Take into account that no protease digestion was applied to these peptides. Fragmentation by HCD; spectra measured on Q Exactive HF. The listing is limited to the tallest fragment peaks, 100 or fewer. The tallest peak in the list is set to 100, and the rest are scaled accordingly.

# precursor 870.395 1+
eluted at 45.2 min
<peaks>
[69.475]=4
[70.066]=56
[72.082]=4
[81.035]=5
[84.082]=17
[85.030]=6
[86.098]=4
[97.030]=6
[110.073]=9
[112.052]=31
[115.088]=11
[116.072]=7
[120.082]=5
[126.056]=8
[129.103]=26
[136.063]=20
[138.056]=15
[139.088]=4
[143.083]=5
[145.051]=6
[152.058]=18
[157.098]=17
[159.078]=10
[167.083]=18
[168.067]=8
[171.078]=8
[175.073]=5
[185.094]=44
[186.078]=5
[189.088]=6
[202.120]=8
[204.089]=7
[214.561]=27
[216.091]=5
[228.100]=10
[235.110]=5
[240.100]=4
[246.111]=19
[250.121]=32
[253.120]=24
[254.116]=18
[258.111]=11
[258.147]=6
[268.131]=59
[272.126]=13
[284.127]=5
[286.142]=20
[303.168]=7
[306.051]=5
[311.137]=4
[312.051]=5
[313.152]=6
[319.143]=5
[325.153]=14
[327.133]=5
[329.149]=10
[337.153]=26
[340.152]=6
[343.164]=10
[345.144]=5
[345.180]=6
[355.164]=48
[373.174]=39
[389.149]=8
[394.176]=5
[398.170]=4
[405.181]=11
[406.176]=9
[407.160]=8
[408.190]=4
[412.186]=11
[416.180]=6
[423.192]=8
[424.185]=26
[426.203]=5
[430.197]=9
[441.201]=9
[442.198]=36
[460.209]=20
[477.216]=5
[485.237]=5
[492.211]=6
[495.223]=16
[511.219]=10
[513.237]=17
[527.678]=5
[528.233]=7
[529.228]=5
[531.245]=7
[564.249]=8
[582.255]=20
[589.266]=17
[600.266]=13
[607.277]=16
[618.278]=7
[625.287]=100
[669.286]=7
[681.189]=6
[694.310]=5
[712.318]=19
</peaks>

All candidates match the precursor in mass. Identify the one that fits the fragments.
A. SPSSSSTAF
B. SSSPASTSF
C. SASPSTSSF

Choice C (SASPSTSSF). How many b and y ions match? 2 for A, 5 for B and 12 for C.

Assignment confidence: high
Identified fragments:
m/z 70.066: immonium P
m/z 120.082: immonium F
m/z 159.078: b(2)
m/z 235.110: y(2)-H2O
m/z 246.111: b(3)
m/z 253.120: y(2)
m/z 254.116: internal SPS-H2O
m/z 268.131: internal PST-H2O
m/z 272.126: internal SPS
m/z 286.142: internal PST
m/z 325.153: b(4)-H2O
m/z 340.152: y(3)
m/z 343.164: b(4)
m/z 373.174: internal SPST
m/z 412.186: b(5)-H2O
m/z 423.192: y(4)-H2O
m/z 430.197: b(5)
m/z 441.201: y(4)
m/z 460.209: internal PSTSS
m/z 513.237: b(6)-H2O
m/z 528.233: y(5)
m/z 531.245: b(6)
m/z 600.266: b(7)-H2O
m/z 607.277: y(6)-H2O
m/z 618.278: b(7)
m/z 625.287: y(6)
m/z 694.310: y(7)-H2O
m/z 712.318: y(7)